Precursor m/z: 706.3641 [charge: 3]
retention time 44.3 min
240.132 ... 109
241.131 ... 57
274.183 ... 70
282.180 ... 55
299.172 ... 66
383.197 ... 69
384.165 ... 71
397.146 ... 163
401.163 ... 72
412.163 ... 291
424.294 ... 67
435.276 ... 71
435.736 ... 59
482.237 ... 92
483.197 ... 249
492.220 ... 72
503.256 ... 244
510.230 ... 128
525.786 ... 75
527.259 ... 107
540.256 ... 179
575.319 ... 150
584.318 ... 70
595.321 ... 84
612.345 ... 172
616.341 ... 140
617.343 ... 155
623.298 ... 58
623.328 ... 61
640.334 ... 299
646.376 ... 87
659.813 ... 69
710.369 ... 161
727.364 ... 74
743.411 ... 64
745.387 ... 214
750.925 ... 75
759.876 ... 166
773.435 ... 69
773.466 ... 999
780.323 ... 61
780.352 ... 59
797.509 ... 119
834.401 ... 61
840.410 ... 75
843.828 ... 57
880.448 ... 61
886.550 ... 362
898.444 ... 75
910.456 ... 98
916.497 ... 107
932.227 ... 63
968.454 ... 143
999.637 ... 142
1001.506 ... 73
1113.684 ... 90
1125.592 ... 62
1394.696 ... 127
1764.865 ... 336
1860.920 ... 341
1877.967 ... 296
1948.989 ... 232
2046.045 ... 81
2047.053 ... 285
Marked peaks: 540.26 y4+, 710.37 y6+, 968.45 y8+, 659.81 y11++, 759.88 y13++, 1764.87 y15+, 1877.97 y16+, 1948.99 y17+, 2046.05 y18+, 240.13 b3+, 525.79 b10++, 575.32 b11++, 1860.92 y16-NH3+, 282.18 int(PAL)
Call: APALVFVTHNVEEAVYMAR 0.99
Mods: none; Chemical formula: C96H149N25O27S; Calculated mass: 2116.0775 Da; Share of listed intensity explained: 27%; Bonds covered: 10 of 18; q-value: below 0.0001; Protein match: Maltose/maltodextrin transport ATP-binding protein malK (malK, A0A0H3C9U1); Protein positions: 178-196; Precursor neutral mass: 2116.070 Da
Further peaks fit a co-eluting peptide: GGGQNLLPIQFLR (2+, m/z 706.90): 527.26 b6+, 773.47 y6+, 886.55 y7+, 999.64 y8+

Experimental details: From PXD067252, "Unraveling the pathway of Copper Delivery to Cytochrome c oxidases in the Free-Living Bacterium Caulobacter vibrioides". The sample was prepared from Caulobacter vibrioides NA1000. Protein cleavage by trypsin. Spectrometer: timsTOF Pro.